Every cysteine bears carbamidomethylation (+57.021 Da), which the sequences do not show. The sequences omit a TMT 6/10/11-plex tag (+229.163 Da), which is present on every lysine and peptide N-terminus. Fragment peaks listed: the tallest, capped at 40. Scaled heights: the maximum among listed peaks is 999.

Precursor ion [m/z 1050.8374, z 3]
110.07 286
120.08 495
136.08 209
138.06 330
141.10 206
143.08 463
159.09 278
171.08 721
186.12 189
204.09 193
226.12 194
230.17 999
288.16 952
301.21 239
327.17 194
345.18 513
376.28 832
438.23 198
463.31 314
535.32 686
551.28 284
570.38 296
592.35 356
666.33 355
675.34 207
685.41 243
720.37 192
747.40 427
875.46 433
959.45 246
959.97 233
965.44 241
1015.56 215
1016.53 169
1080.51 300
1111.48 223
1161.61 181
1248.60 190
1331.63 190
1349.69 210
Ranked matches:
  APHPDQPEFTPVQDELEAM(+15.99)ELWGP(+15.99)GV | 35%
Assignments:
| m/z | ion |
|---|---|
| 230.17 | cleaved tag |
| 288.16 | y3 |
| 171.08 | int(GP(+15.99)) |
| 535.32 | b3 |
| 345.18 | y4 |
| 120.08 | imm F |
| 143.08 | int(GP(+15.99)-28) |
| 875.46 | b6 |
| 747.40 | b5 |
| 666.33 | b10-18^2+ |
| 1080.51 | b17^2+ |
| 110.07 | imm H |
| 551.28 | b8^2+ |
| 159.09 | imm W |
| 959.45 | b15^2+ |
| 301.21 | b1 |
| 1349.69 | b10 |
| 675.34 | b10^2+ |
| 438.23 | b6^2+ |
| 327.17 | y4-18 |
| 226.12 | int(QP) |
| 1248.60 | b9 |
| 1331.63 | b10-18 |

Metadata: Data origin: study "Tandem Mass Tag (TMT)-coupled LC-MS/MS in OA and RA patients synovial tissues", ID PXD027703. Sample from Homo sapiens. Sample conditions: run type: fraction series; material: synovial tissue; mixed groups: rheumatoid arthritis pools and osteoarthritis pools; extract: high pH reversed-phase peptide fraction. Proteolysis: trypsin. Fragmentation was carried out by HCD, with Q Exactive as the instrument.